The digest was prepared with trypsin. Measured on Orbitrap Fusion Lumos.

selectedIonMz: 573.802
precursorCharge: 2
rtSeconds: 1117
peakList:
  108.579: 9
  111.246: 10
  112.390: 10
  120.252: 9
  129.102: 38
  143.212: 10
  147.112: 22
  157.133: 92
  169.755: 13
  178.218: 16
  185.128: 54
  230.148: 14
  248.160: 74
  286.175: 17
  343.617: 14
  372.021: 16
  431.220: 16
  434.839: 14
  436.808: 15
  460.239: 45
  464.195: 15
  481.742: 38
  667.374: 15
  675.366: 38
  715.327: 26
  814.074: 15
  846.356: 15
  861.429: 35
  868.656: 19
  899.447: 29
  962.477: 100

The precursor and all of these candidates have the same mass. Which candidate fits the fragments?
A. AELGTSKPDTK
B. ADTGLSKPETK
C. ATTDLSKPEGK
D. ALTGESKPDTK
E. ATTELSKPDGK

D

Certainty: 99%
Interpreted peaks: 147.112: y1; 248.160: y2; 460.239: y4; 675.366: y6; 861.429: y8; 431.220: y8++; 962.477: y9; 481.742: y9++; 185.128: b2; 286.175: b3; 899.447: b9; 129.102: y1-H2O; 230.148: y2-H2O; 157.133: a2